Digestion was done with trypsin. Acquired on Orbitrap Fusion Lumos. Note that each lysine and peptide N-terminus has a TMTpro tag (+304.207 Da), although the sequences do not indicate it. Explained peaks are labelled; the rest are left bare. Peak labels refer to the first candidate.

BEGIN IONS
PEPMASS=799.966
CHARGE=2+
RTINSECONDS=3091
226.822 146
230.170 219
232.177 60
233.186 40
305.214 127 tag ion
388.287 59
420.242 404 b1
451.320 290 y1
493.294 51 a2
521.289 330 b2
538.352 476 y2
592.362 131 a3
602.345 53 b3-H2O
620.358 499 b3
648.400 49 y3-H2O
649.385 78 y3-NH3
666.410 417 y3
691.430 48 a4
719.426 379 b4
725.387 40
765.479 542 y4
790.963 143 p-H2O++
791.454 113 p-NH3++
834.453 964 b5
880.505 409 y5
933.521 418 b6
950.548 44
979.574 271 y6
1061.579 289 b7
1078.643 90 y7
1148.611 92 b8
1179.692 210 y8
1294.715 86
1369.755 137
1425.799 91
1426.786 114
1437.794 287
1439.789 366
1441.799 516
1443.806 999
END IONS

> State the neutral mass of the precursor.
1597.917 Da, obtained as 2 × (m/z − 1.00728).

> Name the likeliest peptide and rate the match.
DTVVDVQSK
Certainty: firm, 99%

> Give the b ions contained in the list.
b1, b2, b3, b4, b5, b6, b7 and b8.

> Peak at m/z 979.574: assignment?
What appears at m/z 979.574 is y6, namely the last 6 residues (VDVQSK), charge 1+.

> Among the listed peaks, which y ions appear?
y1, y2, y3, y4, y5, y6, y7 and y8.